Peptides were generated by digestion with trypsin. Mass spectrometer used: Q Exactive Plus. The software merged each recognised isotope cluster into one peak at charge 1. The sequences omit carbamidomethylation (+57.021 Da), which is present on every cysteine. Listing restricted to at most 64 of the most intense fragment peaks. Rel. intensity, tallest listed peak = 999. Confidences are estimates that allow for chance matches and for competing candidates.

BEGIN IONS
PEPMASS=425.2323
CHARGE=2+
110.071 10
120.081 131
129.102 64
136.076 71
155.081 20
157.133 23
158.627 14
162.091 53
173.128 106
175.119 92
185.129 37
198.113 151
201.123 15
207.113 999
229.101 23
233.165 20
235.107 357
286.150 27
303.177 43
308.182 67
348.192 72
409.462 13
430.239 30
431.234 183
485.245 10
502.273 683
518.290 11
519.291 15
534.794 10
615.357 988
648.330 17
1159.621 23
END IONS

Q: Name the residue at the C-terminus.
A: Arginine (R).

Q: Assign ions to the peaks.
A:
ion	m/z
y(1)	175.12
y(2)	303.18
y(3)	431.23
y(4)	502.27
y(5)	615.36
y(5)^2	308.18
b(2)	235.11
b(3)	348.19
y(2)-17	286.15
y(4)-17	485.25
a(2)	207.11
internal LA-28	157.13
internal LA	185.13
imm F	120.08

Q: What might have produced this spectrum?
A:
#1 SFLAQQR [firm]